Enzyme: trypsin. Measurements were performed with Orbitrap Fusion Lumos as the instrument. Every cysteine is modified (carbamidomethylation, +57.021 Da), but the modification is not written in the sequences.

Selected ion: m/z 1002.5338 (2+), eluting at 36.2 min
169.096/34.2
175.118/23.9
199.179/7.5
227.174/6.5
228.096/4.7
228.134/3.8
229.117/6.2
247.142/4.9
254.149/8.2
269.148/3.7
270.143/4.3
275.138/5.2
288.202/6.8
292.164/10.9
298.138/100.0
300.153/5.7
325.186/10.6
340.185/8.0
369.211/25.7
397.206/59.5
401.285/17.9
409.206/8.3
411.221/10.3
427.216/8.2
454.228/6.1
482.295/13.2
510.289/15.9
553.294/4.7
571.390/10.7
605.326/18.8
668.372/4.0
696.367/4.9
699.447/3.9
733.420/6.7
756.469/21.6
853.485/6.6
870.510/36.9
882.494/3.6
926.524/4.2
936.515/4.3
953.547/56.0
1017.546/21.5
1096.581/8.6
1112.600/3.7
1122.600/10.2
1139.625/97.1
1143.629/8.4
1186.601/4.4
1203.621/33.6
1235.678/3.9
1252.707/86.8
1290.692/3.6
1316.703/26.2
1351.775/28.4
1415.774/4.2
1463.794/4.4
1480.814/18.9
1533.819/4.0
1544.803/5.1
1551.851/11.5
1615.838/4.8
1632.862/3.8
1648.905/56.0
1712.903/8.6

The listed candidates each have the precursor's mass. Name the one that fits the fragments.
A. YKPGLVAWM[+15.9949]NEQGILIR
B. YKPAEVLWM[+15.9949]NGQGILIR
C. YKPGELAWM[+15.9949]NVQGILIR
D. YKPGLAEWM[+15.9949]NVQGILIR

The answer is B, YKPAEVLWM[+15.9949]NGQGILIR. The b and y ions that match come to 8 for A, 15 for B, 9 for C and 8 for D.

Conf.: 99%
Annotated peaks:
175.118	y1
288.202	y2
401.285	y3
571.390	y5
699.447	y6
756.469	y7
870.510	y8
1017.546	y9
1203.621	y10
1316.703	y11
1415.774	y12
1544.803	y13
1615.838	y14
1712.903	y15
292.164	b2
853.485	y8-NH3
953.547	y9-CH4SO
1139.625	y10-CH4SO
1186.601	y10-NH3
1252.707	y11-CH4SO
1351.775	y12-CH4SO
1480.814	y13-CH4SO
1551.851	y14-CH4SO
1648.905	y15-CH4SO
275.138	b2-NH3
298.138	int PAE
300.153	int AEV
397.206	int PAEV
510.289	int PAEVL
696.367	int PAEVLW
Probable co-eluting peptide: LISSAENFPEIAKPVFDK (2+), giving b2 227.174, y3 409.206, y5 605.326, y6 733.420, y10 1143.629